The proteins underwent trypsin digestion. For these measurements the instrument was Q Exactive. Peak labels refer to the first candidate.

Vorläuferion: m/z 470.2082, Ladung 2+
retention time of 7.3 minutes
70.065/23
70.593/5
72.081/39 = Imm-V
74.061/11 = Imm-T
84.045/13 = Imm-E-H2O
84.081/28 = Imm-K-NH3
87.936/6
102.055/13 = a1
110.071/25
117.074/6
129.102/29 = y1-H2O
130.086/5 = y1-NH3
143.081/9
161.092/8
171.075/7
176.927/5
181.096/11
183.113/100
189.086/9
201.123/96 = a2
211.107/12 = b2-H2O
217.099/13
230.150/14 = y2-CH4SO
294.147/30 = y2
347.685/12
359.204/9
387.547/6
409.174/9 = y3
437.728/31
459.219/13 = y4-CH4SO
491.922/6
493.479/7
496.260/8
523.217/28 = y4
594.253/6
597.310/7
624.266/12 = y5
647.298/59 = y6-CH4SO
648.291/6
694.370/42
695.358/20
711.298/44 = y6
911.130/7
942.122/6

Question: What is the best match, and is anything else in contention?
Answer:
#1 EVSTNDM[+15.9949]K (prob. 0.99)

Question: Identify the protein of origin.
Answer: Small ribosomal subunit protein eS1 (MEDL_26476, A0A8S3S1Z5), residues 175 to 182; it is shared, with other genes numbering 1.